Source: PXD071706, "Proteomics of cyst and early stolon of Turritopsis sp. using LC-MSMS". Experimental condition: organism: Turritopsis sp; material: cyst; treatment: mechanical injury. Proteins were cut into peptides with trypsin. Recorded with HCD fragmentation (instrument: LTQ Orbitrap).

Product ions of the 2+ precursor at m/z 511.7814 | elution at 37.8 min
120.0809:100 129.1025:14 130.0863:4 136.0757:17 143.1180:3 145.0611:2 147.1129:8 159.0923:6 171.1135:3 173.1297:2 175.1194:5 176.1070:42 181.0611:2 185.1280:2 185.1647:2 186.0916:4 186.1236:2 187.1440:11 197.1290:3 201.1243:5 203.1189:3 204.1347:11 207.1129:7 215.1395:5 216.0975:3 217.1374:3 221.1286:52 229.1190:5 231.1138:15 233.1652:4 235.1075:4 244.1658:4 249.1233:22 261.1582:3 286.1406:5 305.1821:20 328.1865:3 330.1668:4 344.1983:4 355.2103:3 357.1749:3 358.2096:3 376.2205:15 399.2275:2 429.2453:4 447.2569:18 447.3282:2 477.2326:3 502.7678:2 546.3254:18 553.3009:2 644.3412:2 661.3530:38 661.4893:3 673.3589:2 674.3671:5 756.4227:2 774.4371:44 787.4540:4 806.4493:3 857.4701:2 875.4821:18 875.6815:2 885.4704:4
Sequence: FTLDVGATAK
Est. probability: 90%
Competing matches: FTLDVAGTAK, 5%
The order of two neighbouring residues is in doubt.
Modifications: none; Precursor error: +3.7 ppm; Intensity explained: 65%; Bond coverage: 6 of 9; Neutral mass: 1021.548 Da
Labelled peaks (top candidate): 120.0809 (immonium F), 129.1025 (y1-H2O), 130.0863 (y1-NH3), 147.1129 (y1), 187.1440 (int(TL-CO)), 197.1290 (int(TL-H2O)), 201.1243 (y2-NH3), 215.1395 (int(TL)), 221.1286 (a2), 229.1190 (int(LD)), 231.1138 (b2-H2O), 249.1233 (b2), 328.1865 (int(LDV)), 330.1668 (int(TLD)), 344.1983 (b3-H2O), 429.2453 (y5-H2O), 447.2569 (y5), 477.2326 (b4), 546.3254 (y6), 661.3530 (y7), 756.4227 (y8-H2O), 774.4371 (y8), 857.4701 (y9-H2O), 875.4821 (y9)